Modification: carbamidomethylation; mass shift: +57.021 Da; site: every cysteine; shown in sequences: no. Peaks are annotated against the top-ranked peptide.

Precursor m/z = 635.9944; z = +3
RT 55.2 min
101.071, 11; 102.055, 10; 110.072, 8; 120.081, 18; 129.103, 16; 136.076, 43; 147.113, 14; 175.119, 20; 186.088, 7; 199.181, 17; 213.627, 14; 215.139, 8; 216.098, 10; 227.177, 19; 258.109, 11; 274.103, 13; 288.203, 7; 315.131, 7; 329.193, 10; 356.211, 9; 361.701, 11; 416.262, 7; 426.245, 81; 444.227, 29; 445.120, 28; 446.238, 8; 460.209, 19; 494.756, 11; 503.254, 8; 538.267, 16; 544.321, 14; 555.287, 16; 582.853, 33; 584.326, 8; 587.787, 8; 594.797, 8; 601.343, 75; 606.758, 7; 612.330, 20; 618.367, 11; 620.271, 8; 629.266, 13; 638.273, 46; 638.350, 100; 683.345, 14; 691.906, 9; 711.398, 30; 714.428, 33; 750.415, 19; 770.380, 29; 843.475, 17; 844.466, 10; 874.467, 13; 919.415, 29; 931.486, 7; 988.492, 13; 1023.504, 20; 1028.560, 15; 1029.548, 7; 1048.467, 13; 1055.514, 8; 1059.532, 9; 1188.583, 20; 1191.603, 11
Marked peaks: y1 +R = 175.119, y3 +PG = 329.193, y4 +P = 426.245, y4^2 = 213.627, y5 +E = 555.287, y6 +Q = 683.345, y7 +S = 770.380, y10 +GDL = 1055.514, b5 = 538.267, b7 +VL = 750.415, b10 +TGD = 1023.504, b10-H2O^2 = 503.254, internal TGD = 274.103, immonium Q = 101.071, immonium E = 102.055, immonium H = 110.072
Hits:
  HTGEIVLTGDLSQEPPGR, probability 99%
Mods: none
Theoretical neutral mass: 1904.9592 Da
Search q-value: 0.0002
Organism: Rattus norvegicus
Order not fixed by the main ion series: H1-I5, V6-L7, G9-D10, P16-G17
Looks chimeric with: VRPCVVYGGAEIGQQIR [z=3] - y2 = 288.203, y3 = 416.262, y4 = 544.321, y5 = 601.343, b5 = 612.330, b6 = 711.398, y6 = 714.428, b7 = 874.467, b8 = 931.486, b11 = 1188.583

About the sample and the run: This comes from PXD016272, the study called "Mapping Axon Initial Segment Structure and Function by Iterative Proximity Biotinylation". Origin (species): Rattus norvegicus. Conditions of this sample: strain: Sprague-Dawley; material: primary hippocampal neurons; extract: streptavidin pull-down of biotinylated proteins. Peptides were produced with trypsin as the protease. Fragmentation by HCD.